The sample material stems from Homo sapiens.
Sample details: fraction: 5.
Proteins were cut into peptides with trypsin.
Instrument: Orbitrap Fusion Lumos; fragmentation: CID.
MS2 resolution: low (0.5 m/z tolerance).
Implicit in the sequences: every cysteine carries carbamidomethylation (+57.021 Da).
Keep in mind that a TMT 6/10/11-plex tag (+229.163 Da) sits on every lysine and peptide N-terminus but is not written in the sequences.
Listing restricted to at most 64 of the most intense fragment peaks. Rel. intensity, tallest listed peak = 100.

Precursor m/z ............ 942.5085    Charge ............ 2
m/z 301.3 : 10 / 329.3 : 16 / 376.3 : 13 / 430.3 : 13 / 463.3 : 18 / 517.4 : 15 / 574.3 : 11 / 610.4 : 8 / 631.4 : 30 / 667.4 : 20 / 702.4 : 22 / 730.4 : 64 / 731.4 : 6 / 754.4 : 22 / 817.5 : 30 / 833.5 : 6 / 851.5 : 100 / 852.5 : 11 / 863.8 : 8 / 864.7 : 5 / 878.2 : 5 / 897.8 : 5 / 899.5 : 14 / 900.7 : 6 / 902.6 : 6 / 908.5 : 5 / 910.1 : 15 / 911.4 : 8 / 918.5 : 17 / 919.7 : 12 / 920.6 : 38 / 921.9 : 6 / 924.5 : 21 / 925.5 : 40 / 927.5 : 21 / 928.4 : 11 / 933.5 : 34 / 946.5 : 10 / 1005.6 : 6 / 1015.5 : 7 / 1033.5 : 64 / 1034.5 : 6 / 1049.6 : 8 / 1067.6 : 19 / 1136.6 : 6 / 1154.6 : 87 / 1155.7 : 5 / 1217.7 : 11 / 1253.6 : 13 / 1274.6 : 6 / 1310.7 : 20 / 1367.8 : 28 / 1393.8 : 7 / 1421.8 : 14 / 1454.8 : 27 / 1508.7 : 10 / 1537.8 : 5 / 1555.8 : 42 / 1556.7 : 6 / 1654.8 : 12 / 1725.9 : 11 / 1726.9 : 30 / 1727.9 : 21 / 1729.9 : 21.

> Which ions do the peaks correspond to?
376.3 (y1 +K), 463.3 (y2 +S), 610.4 (y3 +F), 667.4 (y4 +G), 754.4 (y5 +S), 851.5 (y6 +P), 1067.6 (y8 +ES), 1154.6 (y9 +S), 1253.6 (y10 +V), 1310.7 (y11 +G), 1367.8 (y12 +G), 1454.8 (y13 +S), 1555.8 (y14 +T), 329.3 (b1 +V), 430.3 (b2 +T), 517.4 (b3 +S), 574.3 (b4 +G), 631.4 (b5 +G), 730.4 (b6 +V), 817.5 (b7 +S), 946.5 (b8 +E), 1033.5 (b9 +S), 1217.7 (b11 +PS), 1274.6 (b12 +G), 1421.8 (b13 +F), 1508.7 (b14 +S), 833.5 (y6-H2O), 1049.6 (y8-H2O), 1136.6 (y9-H2O), 1537.8 (y14-H2O), 1015.5 (b9-H2O), 301.3 (a1), 702.4 (a6), 918.5 (a8), 1005.6 (a9), 1393.8 (a13), 933.5 (prec-H2O++), 731.4 (b6 isotope), 852.5 (y6 isotope), 1034.5 (b9 isotope), 1155.7 (y9 isotope), 1556.7 (y14 isotope)

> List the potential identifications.
VTSGGVSESPSGFSK (99%)

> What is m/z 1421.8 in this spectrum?
The signal at m/z 1421.8 corresponds to b13, namely the first 13 residues (VTSGGVSESPSGF), charge 1+.